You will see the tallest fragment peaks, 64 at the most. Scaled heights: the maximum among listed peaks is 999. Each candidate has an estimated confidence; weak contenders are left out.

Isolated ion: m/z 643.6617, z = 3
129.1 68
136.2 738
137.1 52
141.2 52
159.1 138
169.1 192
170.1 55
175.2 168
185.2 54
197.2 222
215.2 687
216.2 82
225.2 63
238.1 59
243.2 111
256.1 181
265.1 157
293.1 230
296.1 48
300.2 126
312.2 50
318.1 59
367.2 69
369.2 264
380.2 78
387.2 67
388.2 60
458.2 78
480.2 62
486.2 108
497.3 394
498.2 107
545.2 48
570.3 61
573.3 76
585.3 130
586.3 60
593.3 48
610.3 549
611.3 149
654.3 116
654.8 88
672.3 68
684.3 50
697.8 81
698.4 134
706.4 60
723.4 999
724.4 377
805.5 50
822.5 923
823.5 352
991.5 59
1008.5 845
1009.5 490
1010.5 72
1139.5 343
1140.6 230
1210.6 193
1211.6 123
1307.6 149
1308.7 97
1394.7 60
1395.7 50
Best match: EIYESPAMWVLIQGHR, 0.99
PTMs: none | Elemental formula: C88H133N23O24S | Calculated monoisotopic mass: 1927.9615 Da | Explained intensity: 78% | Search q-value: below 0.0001 | Organism: Trichodesmium erythraeum | Neutral mass: 1927.963 Da | Order taken from the database: E1-I2, Y3-E4
Peak annotations: 136.2 (immonium Y); 159.1 (immonium W); 175.2 (y1); 185.2 (y3²⁺); 215.2 (a2); 225.2 (b2-H2O); 243.2 (b2); 312.2 (y2); 369.2 (y3); 480.2 (y4-NH3); 497.3 (y4); 498.2 (y4 isotope); 545.2 (b9-H2O²⁺); 570.3 (y9²⁺); 593.3 (y5-NH3); 610.3 (y5); 611.3 (y5 isotope); 654.3 (y11²⁺); 698.4 (y12²⁺); 706.4 (y6-NH3); 723.4 (y6); 724.4 (y6 isotope); 805.5 (y7-NH3); 822.5 (y7); 823.5 (y7 isotope); 991.5 (y8-NH3); 1008.5 (y8); 1009.5 (y8 isotope); 1139.5 (y9); 1140.6 (y9 isotope); 1210.6 (y10); 1211.6 (y10 isotope); 1307.6 (y11); 1308.7 (y11 isotope); 1394.7 (y12); 1395.7 (y12 isotope)

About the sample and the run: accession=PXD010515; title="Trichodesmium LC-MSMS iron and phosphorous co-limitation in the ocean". The sample under study is from Trichodesmium erythraeum IMS101. The sample: strain: IMS101. The proteins had been digested by trypsin. Analysis was carried out on Orbitrap Fusion. Fragment tolerance: 0.5 m/z.